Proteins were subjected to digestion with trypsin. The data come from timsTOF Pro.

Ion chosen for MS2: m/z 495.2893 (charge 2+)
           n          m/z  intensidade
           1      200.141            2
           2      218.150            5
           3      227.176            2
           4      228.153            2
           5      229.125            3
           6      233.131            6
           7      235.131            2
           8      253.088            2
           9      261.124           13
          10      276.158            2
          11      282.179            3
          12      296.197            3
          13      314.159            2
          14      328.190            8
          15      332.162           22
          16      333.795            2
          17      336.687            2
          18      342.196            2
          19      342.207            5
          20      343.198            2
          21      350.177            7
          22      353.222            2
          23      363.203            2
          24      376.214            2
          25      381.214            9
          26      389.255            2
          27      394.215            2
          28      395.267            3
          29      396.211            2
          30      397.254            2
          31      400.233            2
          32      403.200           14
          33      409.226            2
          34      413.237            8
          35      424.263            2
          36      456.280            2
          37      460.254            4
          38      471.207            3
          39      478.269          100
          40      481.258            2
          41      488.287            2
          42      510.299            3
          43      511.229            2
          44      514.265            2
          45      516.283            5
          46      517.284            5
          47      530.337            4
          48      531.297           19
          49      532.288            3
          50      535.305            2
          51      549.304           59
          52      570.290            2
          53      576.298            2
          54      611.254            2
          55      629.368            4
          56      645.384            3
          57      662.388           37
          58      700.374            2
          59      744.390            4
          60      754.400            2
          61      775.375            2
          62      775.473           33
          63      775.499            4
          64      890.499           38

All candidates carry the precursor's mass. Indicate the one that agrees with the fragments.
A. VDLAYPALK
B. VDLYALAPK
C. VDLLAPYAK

C, peptide VDLLAPYAK. How many b and y ions does each candidate match? 4 for A, 4 for B and 8 for C.

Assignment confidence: near certain
Labelled peaks:
- y4, 478.269
- y5, 549.304
- y8, 890.499
- y6, 662.388
- y7, 775.473
- int APY, 332.162
- int APYA, 403.200
- int PY, 261.124
- y3, 381.214
- b3, 328.190
- int DLLA, 413.237
- int PY-CO, 233.131
- y2, 218.150
- y4-H2O, 460.254
- int LLAP, 395.267
- int LAP, 282.179
- int LL, 227.176
- y2-H2O, 200.141
- y3-H2O, 363.203